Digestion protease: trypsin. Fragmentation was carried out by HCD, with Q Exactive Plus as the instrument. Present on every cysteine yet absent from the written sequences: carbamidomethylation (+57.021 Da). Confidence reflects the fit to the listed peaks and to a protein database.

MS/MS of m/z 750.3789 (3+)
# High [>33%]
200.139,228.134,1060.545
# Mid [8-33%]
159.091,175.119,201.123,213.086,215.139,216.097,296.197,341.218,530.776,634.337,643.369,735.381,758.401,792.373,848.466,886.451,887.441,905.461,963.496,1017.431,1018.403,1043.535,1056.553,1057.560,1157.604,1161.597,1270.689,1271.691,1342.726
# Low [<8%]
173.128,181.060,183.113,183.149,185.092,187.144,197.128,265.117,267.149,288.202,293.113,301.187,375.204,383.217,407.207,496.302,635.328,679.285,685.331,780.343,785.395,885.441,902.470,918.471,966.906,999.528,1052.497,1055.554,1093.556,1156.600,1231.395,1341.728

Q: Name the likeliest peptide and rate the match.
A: VTITGTSQNWTPDLTNLMTR (firm, 99%)

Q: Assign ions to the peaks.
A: 175.12 (y1+), 407.21 (y3+), 634.34 (y5+), 735.38 (y6+), 848.47 (y7+), 963.50 (y8+), 1060.55 (y9+), 530.78 (y9++), 1161.60 (y10+), 201.12 (b2+), 183.11 (b2-H2O+), 296.20 (b3-H2O+), 173.13 (a2+), 159.09 (W immonium)

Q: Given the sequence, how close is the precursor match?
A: Calculation gives m/z 750.3792, hence an error of -0.4 ppm.

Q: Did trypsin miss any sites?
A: Missed sites: 0.